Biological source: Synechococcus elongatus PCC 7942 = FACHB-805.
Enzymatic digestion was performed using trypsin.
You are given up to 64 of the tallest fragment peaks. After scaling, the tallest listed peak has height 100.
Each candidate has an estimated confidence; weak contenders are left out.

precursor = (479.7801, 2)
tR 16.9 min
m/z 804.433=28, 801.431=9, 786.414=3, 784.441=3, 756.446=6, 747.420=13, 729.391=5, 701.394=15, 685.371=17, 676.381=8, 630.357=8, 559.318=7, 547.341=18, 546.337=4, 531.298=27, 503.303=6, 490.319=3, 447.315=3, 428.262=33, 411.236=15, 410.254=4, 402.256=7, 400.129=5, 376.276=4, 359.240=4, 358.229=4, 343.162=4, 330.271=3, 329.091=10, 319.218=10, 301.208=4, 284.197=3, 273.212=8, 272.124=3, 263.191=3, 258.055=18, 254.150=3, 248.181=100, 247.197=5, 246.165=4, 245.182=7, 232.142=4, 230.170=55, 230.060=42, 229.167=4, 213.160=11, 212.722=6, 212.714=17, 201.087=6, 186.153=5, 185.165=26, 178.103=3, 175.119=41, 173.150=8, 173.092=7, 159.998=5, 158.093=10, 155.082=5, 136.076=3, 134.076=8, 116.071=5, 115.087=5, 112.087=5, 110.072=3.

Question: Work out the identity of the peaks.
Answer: 175.119 is y1 +R, 428.262 is y4 +PGV, 301.208 is b1 +[TMT6plex]-A, 402.256 is b2 +T, 531.298 is b3 +E, 685.371 is b5 +PG, 784.441 is b6 +V, 158.093 is y1-NH3, 410.254 is y4-H2O, 411.236 is y4-NH3, 273.212 is a1, 503.303 is a3, 756.446 is a6, 254.150 is internal PGV, 112.087 is imm R-NH3, 230.170 is cleaved tag

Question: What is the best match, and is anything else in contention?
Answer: [TMT6plex]-ATEPGVR
Assignment confidence: secure, 99%

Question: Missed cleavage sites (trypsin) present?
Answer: Count: 0.